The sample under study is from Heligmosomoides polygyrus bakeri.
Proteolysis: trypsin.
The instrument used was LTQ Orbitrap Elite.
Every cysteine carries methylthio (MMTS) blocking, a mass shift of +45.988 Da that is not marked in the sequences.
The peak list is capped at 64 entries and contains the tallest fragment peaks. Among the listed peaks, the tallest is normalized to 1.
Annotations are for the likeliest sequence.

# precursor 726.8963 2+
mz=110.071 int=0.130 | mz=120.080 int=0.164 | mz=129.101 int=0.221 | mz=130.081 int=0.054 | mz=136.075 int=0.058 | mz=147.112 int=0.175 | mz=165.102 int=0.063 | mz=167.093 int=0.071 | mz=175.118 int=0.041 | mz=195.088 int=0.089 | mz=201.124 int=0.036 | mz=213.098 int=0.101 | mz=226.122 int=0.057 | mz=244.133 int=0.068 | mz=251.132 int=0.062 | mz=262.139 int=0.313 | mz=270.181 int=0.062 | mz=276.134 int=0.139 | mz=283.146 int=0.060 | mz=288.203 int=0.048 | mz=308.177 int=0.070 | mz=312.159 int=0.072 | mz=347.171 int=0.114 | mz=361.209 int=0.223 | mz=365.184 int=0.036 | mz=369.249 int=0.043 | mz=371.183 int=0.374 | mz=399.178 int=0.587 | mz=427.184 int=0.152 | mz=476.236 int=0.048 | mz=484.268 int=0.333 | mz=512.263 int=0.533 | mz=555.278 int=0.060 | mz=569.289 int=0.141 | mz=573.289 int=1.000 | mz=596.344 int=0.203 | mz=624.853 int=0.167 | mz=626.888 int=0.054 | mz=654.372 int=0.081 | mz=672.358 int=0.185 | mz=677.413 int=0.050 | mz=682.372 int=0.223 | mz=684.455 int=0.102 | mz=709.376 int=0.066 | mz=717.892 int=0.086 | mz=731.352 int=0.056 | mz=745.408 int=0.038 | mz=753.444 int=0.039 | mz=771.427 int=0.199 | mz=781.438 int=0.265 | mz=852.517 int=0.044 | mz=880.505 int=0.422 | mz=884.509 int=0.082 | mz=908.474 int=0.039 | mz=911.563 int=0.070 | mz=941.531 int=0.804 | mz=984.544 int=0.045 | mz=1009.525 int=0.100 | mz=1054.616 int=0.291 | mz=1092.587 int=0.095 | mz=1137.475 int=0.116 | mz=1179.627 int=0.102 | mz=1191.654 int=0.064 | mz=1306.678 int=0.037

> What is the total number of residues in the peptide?
The peptide is 14 residues long.

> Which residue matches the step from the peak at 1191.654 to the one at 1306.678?
The gap equals 115.024 and corresponds to aspartate (D), which has a residue mass of 115.027.

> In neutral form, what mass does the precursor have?
Computed: 1451.778 Da. Method: (m/z − 1.00728) × 2.

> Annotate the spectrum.
147.11: y1 +K
262.14: y2 +D
361.21: y3 +V
476.24: y4 +D
573.29: y5 +P
672.36: y6 +V
771.43: y7 +V
884.51: y8 +I
941.53: y9 +G
1054.62: y10 +I
596.34: y11^2 +H
624.85: y12^2 +G
399.18: b4
512.26: b5 +I
569.29: b6 +G
682.37: b7 +I
781.44: b8 +V
880.51: b9 +V
1092.59: b11 +PD
1191.65: b12 +V
1306.68: b13 +D
129.10: y1-H2O
555.28: y5-H2O
371.18: a4
484.27: a5
654.37: a7
753.44: a8
717.89: precursor-H2O^2
167.09: int GH-CO
195.09: int GH
270.18: int GIV
312.16: int VPD
369.25: int GIVV
427.18: int PDVD
110.07: immonium H
120.08: immonium F

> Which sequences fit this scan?
- GFGHIGIVVPDVDK | firm

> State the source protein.
Aldoketomutase (HPBE_LOCUS23920, A0A183GMK1), residues 70 to 83.

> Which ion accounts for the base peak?
What appears at m/z 573.289 is y5, namely the last 5 residues (PDVDK), charge 1+.

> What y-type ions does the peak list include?
y1, y2, y3, y4, y5, y6, y7, y8, y9, y10, y11 and y12.

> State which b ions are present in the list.
b4, b5, b6, b7, b8, b9, b11, b12 and b13.